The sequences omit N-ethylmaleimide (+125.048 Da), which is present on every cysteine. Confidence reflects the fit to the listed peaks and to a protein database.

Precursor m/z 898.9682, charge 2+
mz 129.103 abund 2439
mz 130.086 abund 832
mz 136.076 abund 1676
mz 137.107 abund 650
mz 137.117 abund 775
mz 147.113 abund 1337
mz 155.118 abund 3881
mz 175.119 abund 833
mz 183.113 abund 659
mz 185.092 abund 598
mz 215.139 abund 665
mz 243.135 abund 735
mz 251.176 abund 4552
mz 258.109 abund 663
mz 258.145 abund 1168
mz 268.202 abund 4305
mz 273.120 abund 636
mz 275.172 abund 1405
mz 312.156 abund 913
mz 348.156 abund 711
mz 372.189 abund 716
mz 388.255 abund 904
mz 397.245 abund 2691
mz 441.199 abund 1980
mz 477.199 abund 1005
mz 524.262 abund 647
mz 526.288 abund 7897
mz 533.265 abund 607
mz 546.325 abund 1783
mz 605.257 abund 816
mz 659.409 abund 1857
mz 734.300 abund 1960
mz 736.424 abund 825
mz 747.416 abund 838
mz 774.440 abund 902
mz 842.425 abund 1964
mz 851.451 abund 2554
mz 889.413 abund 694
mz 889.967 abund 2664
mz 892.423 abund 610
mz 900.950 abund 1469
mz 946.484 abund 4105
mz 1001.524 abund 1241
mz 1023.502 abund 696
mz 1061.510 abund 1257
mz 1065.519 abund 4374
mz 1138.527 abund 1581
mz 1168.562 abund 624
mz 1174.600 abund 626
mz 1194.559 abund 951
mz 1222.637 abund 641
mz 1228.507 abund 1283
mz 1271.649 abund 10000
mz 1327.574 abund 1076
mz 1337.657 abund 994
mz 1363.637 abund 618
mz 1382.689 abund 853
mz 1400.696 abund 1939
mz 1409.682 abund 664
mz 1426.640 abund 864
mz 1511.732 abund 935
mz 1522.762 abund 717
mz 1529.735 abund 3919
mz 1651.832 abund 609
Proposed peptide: (+26)-IKEEPLDGDDIGTLQK
Estimated confidence: 85%
Lower-ranked matches: none
Monoisotopic mass: 1795.9204 Da | Precursor error: +0.8 ppm | Share of listed intensity explained: 63% | Cleavages seen: 12 of 15 | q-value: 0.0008 | Measured neutral mass: 1795.922 Da | Order not shown by the fragments: I1-K2, G8-D9, G12-T13
Peak labels:
- 129.103: y1-18
- 130.086: y1-17
- 147.113: y1
- 215.139: int. TL
- 251.176: b2-17
- 258.145: y2-17
- 268.202: b2
- 275.172: y2
- 388.255: y3
- 397.245: b3
- 526.288: b4
- 546.325: y5
- 659.409: y6
- 736.424: b6
- 774.440: y7
- 851.451: b7
- 889.967: p-18^2+
- 946.484: y9
- 1023.502: b9
- 1061.510: y10
- 1138.527: b10
- 1174.600: y11
- 1271.649: y12
- 1382.689: y13-18
- 1400.696: y13
- 1409.682: b13
- 1511.732: y14-18
- 1522.762: b14
- 1529.735: y14

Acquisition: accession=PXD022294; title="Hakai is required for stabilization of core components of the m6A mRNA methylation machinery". organism=Drosophila melanogaster. Sample details: strain: S2R+; material: cells; silac mix: Hakai knockdown (heavy) vs lacZ control knockdown (light), forward. Protease used: trypsin. Acquired on Q Exactive Plus with HCD.